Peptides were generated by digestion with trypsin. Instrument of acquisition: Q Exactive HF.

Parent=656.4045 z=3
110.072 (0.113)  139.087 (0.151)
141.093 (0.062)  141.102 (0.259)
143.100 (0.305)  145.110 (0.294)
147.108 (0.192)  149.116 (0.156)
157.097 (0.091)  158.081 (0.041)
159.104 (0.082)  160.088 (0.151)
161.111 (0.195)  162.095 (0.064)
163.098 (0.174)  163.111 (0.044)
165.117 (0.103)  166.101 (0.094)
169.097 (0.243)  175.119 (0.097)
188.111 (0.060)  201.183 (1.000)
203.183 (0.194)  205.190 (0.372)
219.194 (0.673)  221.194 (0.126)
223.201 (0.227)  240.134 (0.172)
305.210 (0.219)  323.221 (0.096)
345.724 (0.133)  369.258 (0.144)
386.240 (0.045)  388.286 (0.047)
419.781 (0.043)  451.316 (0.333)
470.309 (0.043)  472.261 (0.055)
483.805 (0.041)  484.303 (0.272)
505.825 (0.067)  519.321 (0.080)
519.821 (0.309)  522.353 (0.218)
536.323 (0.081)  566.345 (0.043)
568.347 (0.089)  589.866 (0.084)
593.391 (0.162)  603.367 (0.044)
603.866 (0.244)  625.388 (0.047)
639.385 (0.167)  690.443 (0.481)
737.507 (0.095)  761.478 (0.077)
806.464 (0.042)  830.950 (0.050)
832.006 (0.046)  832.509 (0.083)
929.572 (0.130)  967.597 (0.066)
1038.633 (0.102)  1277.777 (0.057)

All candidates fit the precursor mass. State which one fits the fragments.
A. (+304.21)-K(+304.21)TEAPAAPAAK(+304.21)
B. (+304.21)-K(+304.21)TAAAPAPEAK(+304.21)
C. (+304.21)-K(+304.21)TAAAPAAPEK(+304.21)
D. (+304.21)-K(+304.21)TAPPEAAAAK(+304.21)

A, peptide (+304.21)-K(+304.21)TEAPAAPAAK(+304.21).

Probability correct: 99%
Assigned peaks: 690.44 [y4] | 451.32 [y1] | 519.82 [b4^2+] | 484.30 [b3^2+] | 603.87 [b6^2+] | 305.21 [whole tag] | 522.35 [y2] | 240.13 [internal-APA] | 639.39 [b7^2+] | 593.39 [y3] | 369.26 [b1^2+] | 345.72 [y4^2+] | 929.57 [y7] | 1038.63 [b4] | 737.51 [b1] | 568.35 [b5^2+] | 832.51 [y6] | 761.48 [y5] | 967.60 [b3] | 419.78 [b2^2+]